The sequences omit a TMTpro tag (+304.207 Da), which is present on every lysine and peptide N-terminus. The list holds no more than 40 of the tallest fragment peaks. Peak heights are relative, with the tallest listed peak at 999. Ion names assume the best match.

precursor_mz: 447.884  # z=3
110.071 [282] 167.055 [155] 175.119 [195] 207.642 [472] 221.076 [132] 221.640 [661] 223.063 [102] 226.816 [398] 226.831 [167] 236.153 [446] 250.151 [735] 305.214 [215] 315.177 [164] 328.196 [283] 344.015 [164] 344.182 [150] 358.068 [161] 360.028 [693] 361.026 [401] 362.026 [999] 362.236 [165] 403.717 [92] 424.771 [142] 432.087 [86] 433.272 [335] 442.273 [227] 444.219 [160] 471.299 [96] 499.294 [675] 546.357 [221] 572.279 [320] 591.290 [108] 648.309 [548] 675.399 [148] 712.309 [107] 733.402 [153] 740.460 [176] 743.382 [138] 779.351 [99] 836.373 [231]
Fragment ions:
* 175.119 = y1 +R
* 712.309 = y6
* 442.273 = b1 +H
* 221.640 = b1²⁺
* 499.294 = b2 +G
* 250.151 = b2²⁺
* 344.182 = b4²⁺ +MG
* 315.177 = y3-CH4SO
* 444.219 = y4-CH4SO
* 591.290 = y5-CH4SO
* 648.309 = y6-CH4SO
* 779.351 = y7-CH4SO
* 836.373 = y8-CH4SO
* 471.299 = a2
* 110.071 = imm H
* 305.214 = intact tag
Putative peptide: HGMGFEGM(ox)R - 95%
Formula: C50[13C]7H89N15[15N]2O16S2
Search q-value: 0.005

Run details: Proteins were digested with trypsin. Measured on Orbitrap Fusion Lumos.